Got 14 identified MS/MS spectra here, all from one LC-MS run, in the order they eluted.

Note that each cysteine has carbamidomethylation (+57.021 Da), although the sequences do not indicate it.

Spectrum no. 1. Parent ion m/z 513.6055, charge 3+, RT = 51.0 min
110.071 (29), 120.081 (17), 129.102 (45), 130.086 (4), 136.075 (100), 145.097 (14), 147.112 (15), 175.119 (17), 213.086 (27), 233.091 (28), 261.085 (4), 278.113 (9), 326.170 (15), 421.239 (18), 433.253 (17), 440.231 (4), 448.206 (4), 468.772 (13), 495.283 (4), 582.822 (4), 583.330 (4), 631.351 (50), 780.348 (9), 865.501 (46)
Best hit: YNPDIAPTKVHQR [0.99]
Precursor error: -3.5 ppm
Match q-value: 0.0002
Protein match: PydP transporter, NCS1 nucleoside transporter family (pydP, Q88FQ2)
Observed mass: 1537.795 Da
Fragment assignments: 175.119 y1; 440.231 y3; 865.501 y7; 433.253 y7++; 468.772 y8++; 582.822 y10++; 631.351 y11++; 421.239 y11+++; 278.113 b2; 261.085 b2-NH3; 213.086 internal-PD; 326.170 internal-PDI; 110.071 imm. H; 136.075 imm. Y

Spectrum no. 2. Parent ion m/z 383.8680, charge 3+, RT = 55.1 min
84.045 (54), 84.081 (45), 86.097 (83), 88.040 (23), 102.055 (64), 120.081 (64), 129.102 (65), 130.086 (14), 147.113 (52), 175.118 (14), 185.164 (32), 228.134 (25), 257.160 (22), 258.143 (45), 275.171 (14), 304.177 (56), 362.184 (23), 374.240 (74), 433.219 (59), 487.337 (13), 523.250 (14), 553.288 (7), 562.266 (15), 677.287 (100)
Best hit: RFEEDVVQK [0.99]
Precursor error: -0.4 ppm
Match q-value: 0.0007
Protein match: Chaperone protein DnaK (dnaK, Q88DU2)
Observed mass: 1148.582 Da
Fragment assignments: 147.113 y1; 275.171 y2; 374.240 y3; 304.177 b2; 433.219 b3; 562.266 b4; 677.287 b5; 129.102 y1-H2O; 130.086 y1-NH3; 257.160 y2-H2O; 258.143 y2-NH3; 228.134 internal-VQ; 84.045 imm. E-H2O; 84.081 imm. K-NH3; 88.040 imm. D; 102.055 imm. E; 120.081 imm. F

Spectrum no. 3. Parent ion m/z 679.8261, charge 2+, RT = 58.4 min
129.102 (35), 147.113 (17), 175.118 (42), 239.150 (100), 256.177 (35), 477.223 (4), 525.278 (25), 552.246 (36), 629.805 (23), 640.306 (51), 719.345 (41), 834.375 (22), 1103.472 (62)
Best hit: VRPGDDLEAACR [0.90]
Precursor error: -2.4 ppm
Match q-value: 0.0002
Protein match: N-(5'-phosphoribosyl)anthranilate isomerase (trpF, Q88LE0)
Observed mass: 1357.638 Da
Fragment assignments: 175.118 y1; 477.223 y4; 719.345 y6; 834.375 y7; 1103.472 y10; 552.246 y10++; 256.177 b2; 525.278 b5; 640.306 b6; 239.150 b2-NH3

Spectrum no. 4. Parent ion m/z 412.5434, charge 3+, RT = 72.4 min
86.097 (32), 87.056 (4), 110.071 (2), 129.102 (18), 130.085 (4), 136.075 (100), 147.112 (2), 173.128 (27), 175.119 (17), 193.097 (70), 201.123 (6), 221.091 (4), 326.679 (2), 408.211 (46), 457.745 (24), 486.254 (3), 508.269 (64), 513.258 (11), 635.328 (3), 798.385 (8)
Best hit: GYTVYGTYRR [0.99]
Precursor error: -0.9 ppm
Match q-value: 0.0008
Protein match: GDP-mannose 4,6-dehydratase (gmd, Q88LX8)
Observed mass: 1234.608 Da
Fragment assignments: 175.119 y1; 326.679 y5++; 408.211 y6++; 457.745 y7++; 508.269 y8++; 221.091 b2; 635.328 y5-NH3; 798.385 y6-NH3; 193.097 a2; 173.128 internal-TV-CO; 201.123 internal-TV; 136.075 imm. Y

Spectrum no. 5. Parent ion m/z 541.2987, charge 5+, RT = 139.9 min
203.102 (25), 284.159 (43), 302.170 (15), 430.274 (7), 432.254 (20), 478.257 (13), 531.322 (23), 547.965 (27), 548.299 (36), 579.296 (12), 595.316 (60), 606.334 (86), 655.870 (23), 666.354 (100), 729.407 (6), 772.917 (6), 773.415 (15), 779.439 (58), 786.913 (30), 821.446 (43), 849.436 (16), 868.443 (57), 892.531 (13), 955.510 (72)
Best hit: VINIHHSFLPSFVGAKPYHQAALR [0.90]
Precursor error: -1.3 ppm
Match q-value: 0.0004
Protein match: Formyltetrahydrofolate deformylase (purU-II, Q88N49)
Observed mass: 2701.457 Da
Fragment assignments: 430.274 y4; 955.510 y8; 478.257 y8++; 606.334 y11++; 655.870 y12++; 729.407 y13++; 772.917 y14++; 821.446 y15++; 547.965 y15+++; 548.299 y15+++ 13C

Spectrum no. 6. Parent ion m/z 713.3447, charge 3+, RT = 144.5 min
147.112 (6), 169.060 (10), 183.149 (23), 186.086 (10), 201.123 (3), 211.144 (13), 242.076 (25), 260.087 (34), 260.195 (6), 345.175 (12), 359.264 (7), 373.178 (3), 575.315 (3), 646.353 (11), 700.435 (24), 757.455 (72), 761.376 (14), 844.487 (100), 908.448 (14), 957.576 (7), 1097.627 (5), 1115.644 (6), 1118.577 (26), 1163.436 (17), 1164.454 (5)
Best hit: GSDLGGGCSTMGTLSGGGNIVIK [0.90]
Precursor error: -1.0 ppm
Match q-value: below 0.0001
Protein match: 2,3,4,5-tetrahydropyridine-2,6-dicarboxylate N-succinyltransferase (dapD, Q88MP1)
Observed mass: 2137.012 Da
Fragment assignments: 147.112 y1; 260.195 y2; 359.264 y3; 700.435 y7; 757.455 y8; 844.487 y9; 957.576 y10; 1115.644 y12; 260.087 b3; 1097.627 y12-H2O; 242.076 b3-H2O; 1163.436 b13-H2O; 201.123 internal-LS

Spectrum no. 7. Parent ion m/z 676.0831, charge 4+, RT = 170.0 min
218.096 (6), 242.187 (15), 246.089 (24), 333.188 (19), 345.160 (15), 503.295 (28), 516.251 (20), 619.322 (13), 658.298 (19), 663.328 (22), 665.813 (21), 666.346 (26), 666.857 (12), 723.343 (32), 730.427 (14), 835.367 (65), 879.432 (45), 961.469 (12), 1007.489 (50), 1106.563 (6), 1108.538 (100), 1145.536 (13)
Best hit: GTQYHINPTGNFIIGGPVGDCGLTGR [0.90]
Precursor error: -1.7 ppm
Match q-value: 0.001
Protein match: S-adenosylmethionine synthase (metK, Q88D60)
Observed mass: 2700.303 Da
Fragment assignments: 333.188 y3; 503.295 y5; 663.328 y6; 835.367 y8; 516.251 y10++; 1145.536 y12; 665.813 b12++

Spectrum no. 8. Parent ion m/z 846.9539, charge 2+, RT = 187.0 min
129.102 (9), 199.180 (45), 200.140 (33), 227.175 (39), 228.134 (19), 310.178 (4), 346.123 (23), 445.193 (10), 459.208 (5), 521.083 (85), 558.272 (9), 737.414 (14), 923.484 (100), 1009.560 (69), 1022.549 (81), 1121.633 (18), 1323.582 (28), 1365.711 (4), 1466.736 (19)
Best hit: ILTDEVVGEAATALYK [0.90]
Precursor error: -2.9 ppm
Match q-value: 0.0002
Protein match: Methionine synthase (metH, Q88KB5)
Observed mass: 1691.893 Da
Fragment assignments: 310.178 y2; 737.414 y7; 923.484 y9; 1022.549 y10; 1121.633 y11; 1365.711 y13; 1466.736 y14; 227.175 b2; 129.102 y1-H2O; 199.180 a2; 346.123 internal-TDE; 445.193 internal-TDEV; 459.208 internal-LTDE

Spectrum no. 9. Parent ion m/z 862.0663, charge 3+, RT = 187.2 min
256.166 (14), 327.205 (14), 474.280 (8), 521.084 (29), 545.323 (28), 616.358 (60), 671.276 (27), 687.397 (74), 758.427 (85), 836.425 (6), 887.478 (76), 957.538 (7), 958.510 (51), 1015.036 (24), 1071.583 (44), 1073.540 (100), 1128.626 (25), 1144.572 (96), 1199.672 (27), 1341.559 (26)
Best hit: GVGQSAGSHDMGAGEVADAEAAAAWLR [0.90]
Precursor error: -0.1 ppm
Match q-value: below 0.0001
Protein match: Serine aminopeptidase S33 domain-containing protein (PP_1310, Q88NA2)
Observed mass: 2583.177 Da
Fragment assignments: 474.280 y3; 545.323 y4; 616.358 y5; 687.397 y6; 758.427 y7; 887.478 y8; 958.510 y9; 1073.540 y10; 1144.572 y11; 1341.559 b15; 671.276 b15++

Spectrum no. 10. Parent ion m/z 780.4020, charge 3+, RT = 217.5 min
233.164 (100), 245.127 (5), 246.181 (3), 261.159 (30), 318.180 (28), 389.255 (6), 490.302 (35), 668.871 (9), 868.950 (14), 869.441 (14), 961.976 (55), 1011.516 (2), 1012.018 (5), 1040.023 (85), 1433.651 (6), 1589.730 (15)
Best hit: FIGVGEGIDDLRTFEAEPFVK [0.90]
Precursor error: -0.1 ppm
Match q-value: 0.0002
Protein match: Signal recognition particle receptor FtsY (ftsY, Q88CR9)
Observed mass: 2338.184 Da
Fragment assignments: 246.181 y2; 490.302 y4; 668.871 y11++; 868.950 y15++; 961.976 y17++; 1011.516 y18++; 1040.023 y19++; 261.159 b2; 318.180 b3; 233.164 a2; 245.127 internal-PF; 1012.018 y18++ 13C

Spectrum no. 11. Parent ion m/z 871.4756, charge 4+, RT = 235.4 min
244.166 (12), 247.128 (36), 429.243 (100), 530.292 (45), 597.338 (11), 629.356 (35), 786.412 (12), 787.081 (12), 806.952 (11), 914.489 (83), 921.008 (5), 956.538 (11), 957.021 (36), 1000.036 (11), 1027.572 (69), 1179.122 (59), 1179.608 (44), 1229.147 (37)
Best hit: KGEDLFLRVPVGTTVIDASTQEVIGDLVTPGQK [0.90]
Precursor error: +1.9 ppm
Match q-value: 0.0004
Protein match: GTPase Obg (obg, Q88Q08)
Observed mass: 3481.873 Da
Fragment assignments: 429.243 y4; 530.292 y5; 629.356 y6; 914.489 y9; 1027.572 y10; 786.412 y15++; 806.952 b15++; 921.008 b17++; 1000.036 b19++; 1179.122 b22++

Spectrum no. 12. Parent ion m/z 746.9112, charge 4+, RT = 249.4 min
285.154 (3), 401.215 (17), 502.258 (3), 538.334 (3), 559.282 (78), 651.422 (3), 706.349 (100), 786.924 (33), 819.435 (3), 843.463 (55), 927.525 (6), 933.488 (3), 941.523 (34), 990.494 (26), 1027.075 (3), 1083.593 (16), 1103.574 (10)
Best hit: AKGPALLFEKPTGFDIPVLGNLFGTPER [0.90]
Precursor error: -0.5 ppm
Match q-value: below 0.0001
Protein match: 3-octaprenyl-4-hydroxybenzoate carboxy-lyase (ubiD, Q88CG8)
Observed mass: 2983.616 Da
Fragment assignments: 401.215 y3; 502.258 y4; 559.282 y5; 706.349 y6; 819.435 y7; 933.488 y8; 990.494 y9; 1103.574 y10; 538.334 b6; 651.422 b7; 927.525 b9; 786.924 b15++; 843.463 b16++; 941.523 b18++; 1083.593 b21++; 285.154 internal-LGN

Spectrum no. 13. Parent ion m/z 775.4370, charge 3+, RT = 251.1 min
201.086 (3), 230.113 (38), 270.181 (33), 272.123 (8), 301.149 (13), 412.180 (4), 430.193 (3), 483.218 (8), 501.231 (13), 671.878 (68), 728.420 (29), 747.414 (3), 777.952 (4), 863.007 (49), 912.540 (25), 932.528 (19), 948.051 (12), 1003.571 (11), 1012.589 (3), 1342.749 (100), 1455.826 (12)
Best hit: TGAAEAVGLVLPELAGKLTGMAVR [0.90]
Precursor error: -1.8 ppm
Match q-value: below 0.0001
Protein match: Glyceraldehyde-3-phosphate dehydrogenase (gapA, Q88P44)
Observed mass: 2323.289 Da
Fragment assignments: 747.414 y7; 932.528 y9; 1003.571 y10; 1342.749 y13; 671.878 y13++; 1455.826 y14; 728.420 y14++; 777.952 y15++; 863.007 y17++; 912.540 y18++; 948.051 y19++; 1012.589 y20++; 230.113 b3; 301.149 b4; 430.193 b5; 501.231 b6; 412.180 b5-H2O; 483.218 b6-H2O; 201.086 internal-AE; 270.181 internal-VGL; 272.123 internal-AAE

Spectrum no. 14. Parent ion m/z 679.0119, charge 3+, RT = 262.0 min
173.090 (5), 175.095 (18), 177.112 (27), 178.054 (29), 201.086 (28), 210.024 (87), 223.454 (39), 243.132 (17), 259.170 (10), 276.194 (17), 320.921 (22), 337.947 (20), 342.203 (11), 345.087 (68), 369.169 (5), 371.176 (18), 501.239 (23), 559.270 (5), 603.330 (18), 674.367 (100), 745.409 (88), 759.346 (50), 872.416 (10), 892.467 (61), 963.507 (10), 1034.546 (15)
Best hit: AECWIVLEAAFAAEEVVK [0.90]
Precursor error: +0.3 ppm
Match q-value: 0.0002
Protein match: 30S ribosomal protein S1 (rpsA, Q88M03)
Observed mass: 2034.014 Da
Fragment assignments: 603.330 y5; 674.367 y6; 745.409 y7; 892.467 y8; 963.507 y9; 1034.546 y10; 201.086 b2; 759.346 b6; 173.090 a2; 243.132 internal-LE; 559.270 internal-CWIV

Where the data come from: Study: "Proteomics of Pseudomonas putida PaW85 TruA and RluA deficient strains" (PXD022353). This one is from Pseudomonas putida KT2440. Sample conditions: strain: PaW85 (KT2440 isogenic); material: whole cells; genotype: truA deletion; medium: M9 glucose + casamino acids; time: mid-log phase. The digest was prepared with trypsin. Spectrometer: LTQ Orbitrap XL.